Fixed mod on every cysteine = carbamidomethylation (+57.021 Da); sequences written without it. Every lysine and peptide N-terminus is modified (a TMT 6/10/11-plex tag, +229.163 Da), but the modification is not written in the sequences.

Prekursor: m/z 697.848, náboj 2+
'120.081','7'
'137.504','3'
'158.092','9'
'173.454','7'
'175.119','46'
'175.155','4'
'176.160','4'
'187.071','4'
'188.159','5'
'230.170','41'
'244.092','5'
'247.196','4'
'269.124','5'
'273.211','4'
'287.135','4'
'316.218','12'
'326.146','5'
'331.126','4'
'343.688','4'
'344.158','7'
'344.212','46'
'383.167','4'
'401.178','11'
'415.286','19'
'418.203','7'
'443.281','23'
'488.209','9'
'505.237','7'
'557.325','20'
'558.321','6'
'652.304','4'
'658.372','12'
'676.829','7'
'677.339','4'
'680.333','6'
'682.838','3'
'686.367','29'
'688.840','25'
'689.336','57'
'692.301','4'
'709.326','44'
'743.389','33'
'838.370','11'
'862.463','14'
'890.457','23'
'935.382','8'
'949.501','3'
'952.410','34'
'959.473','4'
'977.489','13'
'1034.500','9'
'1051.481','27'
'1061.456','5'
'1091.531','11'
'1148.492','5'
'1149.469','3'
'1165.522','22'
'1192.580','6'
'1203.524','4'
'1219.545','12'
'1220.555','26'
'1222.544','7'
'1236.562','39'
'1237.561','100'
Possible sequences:
- NVNEGFSGGER: 99%
Modified residues: only the fixed ones; Chemical formula: C55[13C]4H92N17[15N]O21; Share of listed intensity explained: 67%; Bonds covered: 9 of 10; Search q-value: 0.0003
Ions assigned:
- imm F, 120.081
- y1-NH3+, 158.092
- y1+, 175.119
- int(EG), 187.071
- cleaved tag, 230.170
- int(NE), 244.092
- y2-NH3+, 287.135
- a1+, 316.218
- int(SGGE), 331.126
- y3-NH3+, 344.158
- b1+, 344.212
- y4-NH3+, 401.178
- a2+, 415.286
- y4+, 418.203
- b2+, 443.281
- y5-NH3+, 488.209
- y5+, 505.237
- b3+, 557.325
- y6+, 652.304
- a4+, 658.372
- b4+, 686.367
- precursor-H2O++, 688.840
- precursor-NH3++, 689.336
- y7-NH3+, 692.301
- y7+, 709.326
- b5+, 743.389
- y8+, 838.370
- a6+, 862.463
- b6+, 890.457
- y9-NH3+, 935.382
- y9+, 952.410
- b7-H2O+, 959.473
- b7+, 977.489
- y10+, 1051.481
- b9+, 1091.531

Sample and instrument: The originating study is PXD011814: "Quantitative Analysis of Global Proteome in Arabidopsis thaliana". The biological source of the sample is Arabidopsis thaliana. Experimental condition: material: seedling. Enzymatic digestion was performed using trypsin. Measured on Q Exactive (HCD).